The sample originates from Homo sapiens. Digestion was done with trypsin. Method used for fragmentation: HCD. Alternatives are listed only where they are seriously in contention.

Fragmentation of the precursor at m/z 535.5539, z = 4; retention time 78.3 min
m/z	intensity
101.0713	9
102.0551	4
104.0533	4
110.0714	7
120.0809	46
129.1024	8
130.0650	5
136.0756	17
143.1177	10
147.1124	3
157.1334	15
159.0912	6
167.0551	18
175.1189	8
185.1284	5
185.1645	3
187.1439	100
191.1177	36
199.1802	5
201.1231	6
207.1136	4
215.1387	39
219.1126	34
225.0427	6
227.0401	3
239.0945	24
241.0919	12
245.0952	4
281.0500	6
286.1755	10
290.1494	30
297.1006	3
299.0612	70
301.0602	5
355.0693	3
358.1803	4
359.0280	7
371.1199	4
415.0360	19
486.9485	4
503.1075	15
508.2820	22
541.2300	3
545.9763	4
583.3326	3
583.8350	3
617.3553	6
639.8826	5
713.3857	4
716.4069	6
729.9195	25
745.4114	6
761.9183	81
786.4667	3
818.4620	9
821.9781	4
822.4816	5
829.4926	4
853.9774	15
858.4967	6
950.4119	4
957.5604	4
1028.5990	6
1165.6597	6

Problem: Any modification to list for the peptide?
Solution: Yep: oxidation on M8.

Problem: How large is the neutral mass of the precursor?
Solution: 2138.186 Da, found by subtracting 1.00728 from the m/z and multiplying the difference by 4.

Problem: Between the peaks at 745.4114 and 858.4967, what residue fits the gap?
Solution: The two peaks differ by 113.0853; this matches leucine or isoleucine (L/I), residue mass 113.0841.

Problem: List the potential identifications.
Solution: TLAFAIPM[Oxidation]IHAVLQWQKR
Reliability: 99%
Next best: none in contention

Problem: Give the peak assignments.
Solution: Q immonium (101.07), M immonium (104.05), H immonium (110.07), F immonium (120.08), internal LA-CO (157.13), W immonium (159.09), y(1) (175.12), internal LA (185.13), a(2) (187.14), internal AF-CO (191.12), b(2) (215.14), internal AF (219.11), internal PM[Oxidation] (245.10), b(3) (286.18), internal AFA (290.15), internal IPM[Oxidation] (358.18), y(12)³⁺ (508.28), y(13)³⁺ (545.98), y(9)²⁺ (583.33), y(9)²⁺ 13C (583.84), y(11)²⁺ (713.39), y(5) (745.41), b(14)²⁺ (761.92), y(13)-CH4SO²⁺ (786.47), y(13)²⁺ (818.46), y(14)-CH4SO²⁺ (821.98), y(14)-CH4SO²⁺ 13C (822.48), y(14)²⁺ (853.98), y(6) (858.50), y(7) (957.56), y(8) (1028.60), y(9) (1165.66)

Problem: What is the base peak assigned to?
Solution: Ion a(2) is the peak at m/z 187.1439: the first 2 residues (TL), charge 1+, minus CO.